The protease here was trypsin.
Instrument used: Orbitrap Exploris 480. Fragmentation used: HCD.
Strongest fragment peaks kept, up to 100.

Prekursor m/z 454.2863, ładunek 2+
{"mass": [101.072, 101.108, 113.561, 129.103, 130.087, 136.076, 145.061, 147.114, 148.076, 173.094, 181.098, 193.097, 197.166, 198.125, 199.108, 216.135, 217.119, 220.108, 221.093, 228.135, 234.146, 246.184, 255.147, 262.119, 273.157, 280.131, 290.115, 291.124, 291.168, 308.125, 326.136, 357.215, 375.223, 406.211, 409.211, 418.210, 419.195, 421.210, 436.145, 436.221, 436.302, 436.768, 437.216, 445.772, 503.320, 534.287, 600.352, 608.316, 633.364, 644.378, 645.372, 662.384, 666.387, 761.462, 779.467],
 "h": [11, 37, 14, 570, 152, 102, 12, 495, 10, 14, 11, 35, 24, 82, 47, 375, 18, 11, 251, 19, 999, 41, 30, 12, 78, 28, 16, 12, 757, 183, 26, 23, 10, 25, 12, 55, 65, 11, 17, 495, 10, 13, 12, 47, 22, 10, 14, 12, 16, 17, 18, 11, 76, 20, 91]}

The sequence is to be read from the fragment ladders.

The precursor has m/z 454.2863 and charge 2+, which gives a neutral mass of 906.558 Da.

y ladder from the C-terminus, baseline water + proton = 19.018:
y1 147.114: +128.096 = K
y2 246.184: +99.070 = V
y3 375.223: +129.039 = E
y4 503.320: +128.097 = K
y5 666.387: +163.067 = Y
y6 779.467: +113.080 = L/I
From the final y ion to the whole peptide (MH+): 128.10 = K

The b ions, taken from the N-terminus, build up from a proton (1.007):
b ion 662.384: +661.377 = residues not identified by this step
b ion 761.462: +99.078 = V
MH+ less water exceeds the last b ion by 128.09, corresponding to K

The peptide comes out as KLYKEVK, calculated mass 906.554 Da. Caveat: nothing in these steps tells L from I.

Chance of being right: 99%
Fragment annotation: y(1)-H2O 129.103, y(1) 147.114, y(1)-NH3 130.087, Y immonium 136.076, y(6) 779.467, y(5) 666.387, p-NH3++ 445.772, y(2) 246.184, a(1) 101.108, y(3)-H2O 357.215, y(4) 503.320, b(6) 761.462, b(5)-NH3 645.372, b(5)-H2O 644.378, b(5) 662.384, int. YKE 421.210, y(3) 375.223